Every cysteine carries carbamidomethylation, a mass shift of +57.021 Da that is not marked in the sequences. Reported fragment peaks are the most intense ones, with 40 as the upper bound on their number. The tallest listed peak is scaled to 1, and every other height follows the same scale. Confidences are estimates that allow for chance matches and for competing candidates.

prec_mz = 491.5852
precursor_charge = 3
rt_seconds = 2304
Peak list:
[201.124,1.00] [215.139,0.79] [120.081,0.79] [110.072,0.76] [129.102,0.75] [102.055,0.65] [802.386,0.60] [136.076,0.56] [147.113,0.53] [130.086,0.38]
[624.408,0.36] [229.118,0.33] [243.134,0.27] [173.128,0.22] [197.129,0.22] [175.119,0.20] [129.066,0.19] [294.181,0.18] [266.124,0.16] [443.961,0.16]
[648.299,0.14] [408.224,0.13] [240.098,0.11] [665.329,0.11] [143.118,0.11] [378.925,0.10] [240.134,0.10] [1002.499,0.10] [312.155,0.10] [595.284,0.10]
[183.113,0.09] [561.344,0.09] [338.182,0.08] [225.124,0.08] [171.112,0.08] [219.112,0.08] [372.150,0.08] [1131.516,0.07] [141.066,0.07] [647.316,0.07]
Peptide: VELESLHQENFK [0.99]
Modifications: none; Molecular formula: C65H101N17O22; Calculated monoisotopic mass: 1471.7307 Da; Error: +2.1 ppm; Matched intensity: 73%; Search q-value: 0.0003; Observed mass: 1471.734 Da; Order taken from the database: V1-E2, L3-E4, S5-L6, Q8-E9
Interpreted peaks:
201.124	a_2
215.139	internal EL-CO
120.081	imm. F
110.072	imm. H
129.102	y_1-H2O
102.055	imm. E
802.386	y_6
147.113	y_1
130.086	y_1-NH3
229.118	b_2
243.134	internal EL
294.181	y_2
266.124	internal HQ
648.299	y_5-NH3
408.224	y_3
665.329	y_5
1002.499	y_8
338.182	internal SLH
225.124	internal EL-H2O
372.150	internal QEN
647.316	y_5-H2O

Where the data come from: Experimental condition: material: cell pellet. For digestion, trypsin was used. MS instrument: Q Exactive.